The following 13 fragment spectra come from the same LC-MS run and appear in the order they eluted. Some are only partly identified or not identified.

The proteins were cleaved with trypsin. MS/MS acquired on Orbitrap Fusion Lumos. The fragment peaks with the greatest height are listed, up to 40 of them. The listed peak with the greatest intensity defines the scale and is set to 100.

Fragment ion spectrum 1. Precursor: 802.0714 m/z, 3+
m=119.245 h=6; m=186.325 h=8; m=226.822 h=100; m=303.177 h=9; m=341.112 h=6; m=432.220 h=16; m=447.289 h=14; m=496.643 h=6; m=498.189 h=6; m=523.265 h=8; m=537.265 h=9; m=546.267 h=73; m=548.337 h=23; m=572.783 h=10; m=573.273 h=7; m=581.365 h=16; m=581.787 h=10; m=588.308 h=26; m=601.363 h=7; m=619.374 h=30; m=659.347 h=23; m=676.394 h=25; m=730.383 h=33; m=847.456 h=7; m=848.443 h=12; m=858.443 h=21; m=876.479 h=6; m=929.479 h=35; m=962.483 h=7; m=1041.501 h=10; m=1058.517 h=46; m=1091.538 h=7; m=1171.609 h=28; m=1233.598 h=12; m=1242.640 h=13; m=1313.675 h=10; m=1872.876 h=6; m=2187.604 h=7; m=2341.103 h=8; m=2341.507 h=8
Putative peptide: [+304.2071]-AATAGN[+0.9840]GNEAAIEAQAAGVEQR, probability 80%; else [+304.2071]-AATAGNGN[+0.9840]EAAIEAQAAGVEQR, probability 15%
Localization is not certain.
Annotated peaks under the best match:
- 303.177: y2
- 432.220: y3
- 447.289: b2
- 548.337: b3
- 588.308: y5
- 601.363: b4-H2O
- 619.374: b4
- 659.347: y6
- 676.394: b5
- 730.383: y7
- 848.443: b7
- 858.443: y8
- 929.479: y9
- 962.483: b8
- 1041.501: y10-NH3
- 1058.517: y10
- 1091.538: b9
- 1171.609: y11
- 1233.598: b11
- 1242.640: y12
- 1313.675: y13

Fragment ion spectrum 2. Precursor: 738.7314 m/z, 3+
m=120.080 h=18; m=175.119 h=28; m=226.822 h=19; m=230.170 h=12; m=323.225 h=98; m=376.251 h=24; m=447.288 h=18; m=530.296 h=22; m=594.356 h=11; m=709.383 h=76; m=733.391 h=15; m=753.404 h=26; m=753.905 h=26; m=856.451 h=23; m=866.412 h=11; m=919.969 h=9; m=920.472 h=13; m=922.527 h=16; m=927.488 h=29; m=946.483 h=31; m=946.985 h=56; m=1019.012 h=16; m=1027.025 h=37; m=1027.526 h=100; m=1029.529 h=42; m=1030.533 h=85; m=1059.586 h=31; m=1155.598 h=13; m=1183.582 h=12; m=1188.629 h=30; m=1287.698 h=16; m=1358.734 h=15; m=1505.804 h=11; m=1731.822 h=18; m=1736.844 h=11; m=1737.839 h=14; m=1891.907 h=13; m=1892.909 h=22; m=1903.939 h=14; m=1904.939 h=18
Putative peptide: [+304.2071]-EGYTGERVPGTIGFATVR, probability 30%
Annotated peaks:
- 120.080: F immonium
- 175.119: y1
- 920.472: b15 2+

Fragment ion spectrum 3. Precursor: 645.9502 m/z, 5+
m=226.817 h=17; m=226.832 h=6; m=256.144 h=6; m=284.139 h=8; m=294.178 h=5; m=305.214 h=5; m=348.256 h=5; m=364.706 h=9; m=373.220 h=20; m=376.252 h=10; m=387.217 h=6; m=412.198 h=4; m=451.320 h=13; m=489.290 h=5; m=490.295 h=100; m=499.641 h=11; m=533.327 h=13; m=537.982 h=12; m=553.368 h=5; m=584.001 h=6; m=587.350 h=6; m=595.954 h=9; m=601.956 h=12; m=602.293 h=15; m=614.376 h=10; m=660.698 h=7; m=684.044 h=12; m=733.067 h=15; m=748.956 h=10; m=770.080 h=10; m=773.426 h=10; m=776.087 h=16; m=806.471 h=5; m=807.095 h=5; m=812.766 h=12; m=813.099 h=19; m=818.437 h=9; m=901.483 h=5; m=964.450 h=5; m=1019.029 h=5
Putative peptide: [+304.2071]-ANPWQQFAETHN[+0.9840]K[+304.2071]GDRVEGK[+304.2071], probability 95%
Theoretical neutral mass: 3224.7148 Da
Backbone bonds with an ion: 10 of 19
Annotated peaks:
- 256.144: int(PW-CO)
- 284.139: int(PW)
- 305.214: tag ion
- 348.256: a1
- 376.252: b1
- 412.198: int(PWQ)
- 451.320: y1
- 490.295: b2
- 499.641: y8 3+
- 537.982: y9 3+
- 587.350: b3
- 684.044: y13 3+
- 733.067: y14 3+
- 748.956: y8 2+
- 773.426: b4
- 806.471: y9 2+
- 818.437: y16 3+
- 901.483: b5

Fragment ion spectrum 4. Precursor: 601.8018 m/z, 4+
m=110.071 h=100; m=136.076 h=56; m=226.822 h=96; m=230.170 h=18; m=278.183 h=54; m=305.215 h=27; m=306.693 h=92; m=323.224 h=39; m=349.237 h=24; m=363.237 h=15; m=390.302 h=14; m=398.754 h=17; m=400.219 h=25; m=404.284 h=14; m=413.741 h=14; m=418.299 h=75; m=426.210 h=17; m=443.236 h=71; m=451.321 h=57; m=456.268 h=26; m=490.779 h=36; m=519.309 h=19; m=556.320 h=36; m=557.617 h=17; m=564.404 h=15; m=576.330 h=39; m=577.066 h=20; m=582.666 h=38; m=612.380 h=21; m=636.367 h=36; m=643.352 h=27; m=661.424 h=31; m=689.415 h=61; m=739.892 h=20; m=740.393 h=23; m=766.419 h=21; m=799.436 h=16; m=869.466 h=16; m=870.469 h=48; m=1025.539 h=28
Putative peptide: [+304.2071]-IHGLADC[+57.0215]MQGEMISLPGNR with an M+1 precursor, probability 95%
Theoretical neutral mass: 2402.1829 Da
Backbone bonds with an ion: 9 of 18
Annotated peaks:
- 110.071: H immonium
- 278.183: b2 2+
- 305.215: tag ion
- 306.693: b3 2+
- 363.237: b4 2+
- 390.302: a1
- 398.754: b5 2+
- 418.299: b1
- 426.210: y4-NH3
- 443.236: y4
- 456.268: b6 2+
- 556.320: y5
- 612.380: b3
- 643.352: y6
- 869.466: y8-H2O
- 870.469: y8-H2O iso1

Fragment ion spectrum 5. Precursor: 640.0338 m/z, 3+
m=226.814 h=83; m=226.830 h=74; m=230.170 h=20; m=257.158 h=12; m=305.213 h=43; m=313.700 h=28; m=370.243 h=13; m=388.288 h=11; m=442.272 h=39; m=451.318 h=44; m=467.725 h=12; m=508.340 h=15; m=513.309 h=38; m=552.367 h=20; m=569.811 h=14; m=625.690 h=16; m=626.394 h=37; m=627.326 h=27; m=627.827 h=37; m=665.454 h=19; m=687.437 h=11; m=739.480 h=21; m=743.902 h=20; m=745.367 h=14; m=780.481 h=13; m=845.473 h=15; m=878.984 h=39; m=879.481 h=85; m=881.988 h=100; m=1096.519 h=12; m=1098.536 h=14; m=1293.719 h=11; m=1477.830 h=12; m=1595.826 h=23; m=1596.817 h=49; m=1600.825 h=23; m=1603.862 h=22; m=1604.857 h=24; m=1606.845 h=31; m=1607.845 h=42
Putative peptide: [+304.2071]-HALIVYDDLTK[+304.2071] with a sodium ion in place of a proton (+21.982 Da) (unlocalised), probability 90%
Annotated peaks:
- 257.158: b2 2+
- 305.213: tag ion
- 313.700: b3 2+
- 370.243: b4 2+
- 442.272: b1
- 451.318: y1
- 513.309: b2
- 552.367: y2
- 569.811: b7 2+
- 626.394: b3
- 627.326: b8 2+
- 627.827: b8 2+ iso1
- 665.454: y3
- 739.480: b4
- 780.481: y4

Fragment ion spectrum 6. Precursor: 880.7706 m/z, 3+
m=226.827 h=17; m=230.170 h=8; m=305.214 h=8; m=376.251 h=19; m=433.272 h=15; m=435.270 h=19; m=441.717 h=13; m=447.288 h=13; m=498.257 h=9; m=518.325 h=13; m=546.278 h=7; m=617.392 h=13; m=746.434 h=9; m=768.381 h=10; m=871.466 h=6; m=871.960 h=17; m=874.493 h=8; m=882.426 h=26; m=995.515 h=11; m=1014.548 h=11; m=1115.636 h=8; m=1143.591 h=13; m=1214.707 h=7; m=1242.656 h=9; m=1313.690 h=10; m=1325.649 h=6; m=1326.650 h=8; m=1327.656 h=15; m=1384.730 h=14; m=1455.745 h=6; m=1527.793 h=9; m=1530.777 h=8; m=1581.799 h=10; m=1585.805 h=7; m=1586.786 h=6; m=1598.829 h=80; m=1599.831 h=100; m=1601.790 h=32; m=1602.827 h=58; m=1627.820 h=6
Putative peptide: [+304.2071]-YDANNIYLAAQYTQT[-18.0106]YNATR, probability 10%; else [+304.2071]-YDANNIYLAAQYTQTYNAT[-18.0106]R, probability 10%; else [+304.2071]-YDANNIYLAAQYT[-18.0106]QTYNATR, probability 10%
Localization is not certain.
Annotated peaks under the best match:
- 305.214: tag ion
- 768.381: b4
- 882.426: b5
- 995.515: b6
- 1325.649: b9-NH3
- 1326.650: b9-NH3 iso1

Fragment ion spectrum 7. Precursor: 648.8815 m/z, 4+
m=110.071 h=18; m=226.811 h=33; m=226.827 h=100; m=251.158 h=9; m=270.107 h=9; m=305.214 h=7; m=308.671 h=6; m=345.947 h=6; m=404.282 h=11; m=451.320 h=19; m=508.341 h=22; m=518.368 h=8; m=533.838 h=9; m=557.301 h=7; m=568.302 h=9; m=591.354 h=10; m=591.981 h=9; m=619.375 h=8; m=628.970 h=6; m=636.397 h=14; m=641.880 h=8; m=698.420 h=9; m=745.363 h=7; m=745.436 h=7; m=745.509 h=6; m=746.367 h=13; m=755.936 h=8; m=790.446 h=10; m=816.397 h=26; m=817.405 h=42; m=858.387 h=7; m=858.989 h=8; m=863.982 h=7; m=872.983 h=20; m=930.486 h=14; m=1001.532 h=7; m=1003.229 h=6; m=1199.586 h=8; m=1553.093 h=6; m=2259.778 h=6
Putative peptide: [+304.2071]-SEIK[+304.2071]DTIN[+0.9840]SFLVQGK[+304.2071], probability 90%
Theoretical neutral mass: 2591.4992 Da
Backbone bonds with an ion: 9 of 14
Annotated peaks:
- 305.214: tag ion
- 451.320: y1
- 508.341: y2
- 533.838: b4 2+
- 591.354: b5 2+
- 619.375: y3-NH3
- 636.397: y3
- 641.880: b6 2+
- 698.420: b7 2+
- 755.936: b8 2+
- 790.446: b9-H2O 2+
- 863.982: b10-H2O 2+
- 872.983: b10 2+

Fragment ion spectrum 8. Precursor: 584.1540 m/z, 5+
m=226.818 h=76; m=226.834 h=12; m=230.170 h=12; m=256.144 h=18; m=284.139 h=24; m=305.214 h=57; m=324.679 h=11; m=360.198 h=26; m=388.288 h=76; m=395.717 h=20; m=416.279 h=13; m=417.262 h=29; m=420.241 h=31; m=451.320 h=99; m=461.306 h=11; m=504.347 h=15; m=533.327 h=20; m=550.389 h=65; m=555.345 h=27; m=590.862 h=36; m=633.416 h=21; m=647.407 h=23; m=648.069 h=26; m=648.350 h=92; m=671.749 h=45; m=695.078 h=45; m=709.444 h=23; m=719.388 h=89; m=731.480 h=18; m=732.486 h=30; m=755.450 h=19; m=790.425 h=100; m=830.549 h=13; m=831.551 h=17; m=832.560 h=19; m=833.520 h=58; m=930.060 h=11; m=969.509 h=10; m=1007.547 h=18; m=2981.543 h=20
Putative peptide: [+304.2071]-DLDAALAK[+304.2071]DEK[+304.2071]PWVK[+304.2071] with an M+1 precursor, probability 99%
Theoretical neutral mass: 2914.7274 Da
Backbone bonds with an ion: 12 of 14
Annotated peaks:
- 256.144: int(PW-CO)
- 284.139: int(PW)
- 305.214: tag ion
- 417.262: y4 2+
- 420.241: b1
- 451.320: y1
- 504.347: int(AK[+304.2071])
- 533.327: b2
- 550.389: y2
- 633.416: y5 2+
- 648.069: y8 3+
- 648.350: b3
- 671.749: y9 3+
- 695.078: b11 3+
- 709.444: y10 3+
- 719.388: b4
- 755.450: y7 2+
- 790.425: b5
- 833.520: y4

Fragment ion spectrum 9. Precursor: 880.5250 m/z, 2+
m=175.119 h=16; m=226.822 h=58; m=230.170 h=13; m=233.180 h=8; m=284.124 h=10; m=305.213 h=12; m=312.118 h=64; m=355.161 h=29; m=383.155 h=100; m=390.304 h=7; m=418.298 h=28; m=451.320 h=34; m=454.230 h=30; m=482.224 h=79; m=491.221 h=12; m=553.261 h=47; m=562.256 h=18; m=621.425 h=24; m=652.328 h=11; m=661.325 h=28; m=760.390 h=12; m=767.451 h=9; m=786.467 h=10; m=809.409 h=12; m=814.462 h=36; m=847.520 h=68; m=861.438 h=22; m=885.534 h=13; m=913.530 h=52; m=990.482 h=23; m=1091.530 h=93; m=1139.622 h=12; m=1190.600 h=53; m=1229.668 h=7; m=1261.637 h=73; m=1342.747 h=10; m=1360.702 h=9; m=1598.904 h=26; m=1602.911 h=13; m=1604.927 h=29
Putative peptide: [+304.2071]-IIN[-17.0265]GEVPEGLK[+304.2071], probability 70%
Annotated peaks:
- 284.124: int(PEG)
- 305.213: tag ion
- 383.155: int(N[-17.0265]GEV)
- 390.304: a1
- 418.298: b1
- 451.320: y1
- 621.425: y3
- 786.467: a5
- 814.462: b5
- 847.520: y5
- 885.534: a6
- 913.530: b6
- 1139.622: b8
- 1229.668: y9
- 1342.747: y10

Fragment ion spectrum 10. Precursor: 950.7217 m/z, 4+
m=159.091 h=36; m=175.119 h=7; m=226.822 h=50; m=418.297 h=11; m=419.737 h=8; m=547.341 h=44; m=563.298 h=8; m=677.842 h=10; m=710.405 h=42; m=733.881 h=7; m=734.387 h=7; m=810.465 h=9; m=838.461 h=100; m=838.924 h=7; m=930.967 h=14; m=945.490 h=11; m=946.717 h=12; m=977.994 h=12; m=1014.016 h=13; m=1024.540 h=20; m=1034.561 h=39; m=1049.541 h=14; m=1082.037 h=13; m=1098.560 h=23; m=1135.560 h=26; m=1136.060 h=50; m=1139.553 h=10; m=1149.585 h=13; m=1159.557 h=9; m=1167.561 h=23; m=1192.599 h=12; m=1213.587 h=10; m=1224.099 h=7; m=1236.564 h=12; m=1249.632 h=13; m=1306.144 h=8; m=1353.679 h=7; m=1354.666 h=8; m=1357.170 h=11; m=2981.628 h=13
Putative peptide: [+304.2071]-LEYQWTNNIGDAHTIGTRPDN[+0.9840]GM[+15.9949]LSLGVSYR, probability 90%
Theoretical neutral mass: 3798.8596 Da
Backbone bonds with an ion: 10 of 30
Annotated peaks:
- 159.091: W immonium
- 175.119: y1
- 418.297: b1
- 547.341: b2
- 563.298: y5-H2O
- 710.405: b3
- 810.465: a4
- 838.461: b4
- 1024.540: b5
- 1034.561: y10-CH4SO
- 1098.560: y10
- 1135.560: y22-CH4SO 2+
- 1136.060: y22-CH4SO 2+ iso1
- 1149.585: y11-CH4SO
- 1167.561: y22 2+
- 1213.587: y11
- 1224.099: y23 2+
- 1353.679: b8

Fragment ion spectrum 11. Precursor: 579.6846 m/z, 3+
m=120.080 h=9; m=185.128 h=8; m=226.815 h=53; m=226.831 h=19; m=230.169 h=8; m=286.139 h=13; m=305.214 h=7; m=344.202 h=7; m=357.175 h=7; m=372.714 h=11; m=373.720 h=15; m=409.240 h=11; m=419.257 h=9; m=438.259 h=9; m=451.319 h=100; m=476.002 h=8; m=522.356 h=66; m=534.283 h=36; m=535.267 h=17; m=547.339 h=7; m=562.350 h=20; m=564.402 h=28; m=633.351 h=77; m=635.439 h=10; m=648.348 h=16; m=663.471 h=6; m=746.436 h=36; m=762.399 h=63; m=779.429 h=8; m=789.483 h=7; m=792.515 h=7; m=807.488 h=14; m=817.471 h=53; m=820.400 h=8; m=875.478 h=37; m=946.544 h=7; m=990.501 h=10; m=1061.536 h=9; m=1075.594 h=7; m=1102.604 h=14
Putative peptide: [+304.2071]-NN[+0.9840]VLALGDLAK[+304.2071], probability 95%
Theoretical neutral mass: 1736.0329 Da
Backbone bonds with an ion: 9 of 10
Annotated peaks:
- 185.128: int(LA)
- 286.139: int(LGD)
- 305.214: tag ion
- 357.175: int(ALGD)
- 419.257: b1
- 451.319: y1
- 522.356: y2
- 534.283: b2
- 633.351: b3
- 635.439: y3
- 746.436: b4
- 789.483: y5-H2O
- 807.488: y5
- 817.471: b5
- 1102.604: b8

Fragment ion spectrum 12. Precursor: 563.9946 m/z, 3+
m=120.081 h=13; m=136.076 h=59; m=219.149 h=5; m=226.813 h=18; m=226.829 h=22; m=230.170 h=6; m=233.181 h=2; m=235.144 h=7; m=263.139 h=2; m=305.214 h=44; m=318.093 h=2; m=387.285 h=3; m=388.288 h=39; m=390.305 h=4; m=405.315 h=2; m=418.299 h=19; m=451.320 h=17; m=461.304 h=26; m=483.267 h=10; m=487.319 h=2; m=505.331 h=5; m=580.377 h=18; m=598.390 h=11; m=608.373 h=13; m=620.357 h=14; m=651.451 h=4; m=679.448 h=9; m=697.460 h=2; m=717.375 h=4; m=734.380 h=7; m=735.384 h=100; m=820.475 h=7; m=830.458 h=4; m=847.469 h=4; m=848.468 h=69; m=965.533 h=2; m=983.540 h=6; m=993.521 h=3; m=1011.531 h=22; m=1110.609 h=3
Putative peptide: no confident match

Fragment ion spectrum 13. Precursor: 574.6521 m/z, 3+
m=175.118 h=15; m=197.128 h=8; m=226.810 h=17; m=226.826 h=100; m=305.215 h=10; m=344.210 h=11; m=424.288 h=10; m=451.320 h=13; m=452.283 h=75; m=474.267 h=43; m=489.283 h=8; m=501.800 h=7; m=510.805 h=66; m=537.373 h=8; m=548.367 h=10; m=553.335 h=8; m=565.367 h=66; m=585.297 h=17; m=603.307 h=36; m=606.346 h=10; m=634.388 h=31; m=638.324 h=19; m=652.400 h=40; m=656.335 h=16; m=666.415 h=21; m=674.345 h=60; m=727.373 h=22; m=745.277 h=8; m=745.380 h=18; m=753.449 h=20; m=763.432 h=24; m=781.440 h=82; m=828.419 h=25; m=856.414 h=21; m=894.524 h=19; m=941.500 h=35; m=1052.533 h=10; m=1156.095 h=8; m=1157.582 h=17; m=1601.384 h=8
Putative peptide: [+304.2071]-FLSELT[-18.0106]AAEGLER, probability 90%
Theoretical neutral mass: 1720.9320 Da
Backbone bonds with an ion: 10 of 12
Annotated peaks:
- 175.118: y1
- 197.128: int(LT[-18.0106])
- 305.215: tag ion
- 424.288: a1
- 452.283: b1
- 474.267: y4
- 537.373: a2
- 565.367: b2
- 585.297: y5-H2O
- 603.307: y5
- 634.388: b3-H2O
- 652.400: b3
- 656.335: y6-H2O
- 674.345: y6
- 727.373: y7-H2O
- 745.380: y7
- 753.449: a4
- 763.432: b4-H2O
- 781.440: b4
- 828.419: y8
- 894.524: b5
- 941.500: y9
- 1052.533: y10-H2O
- 1157.582: y11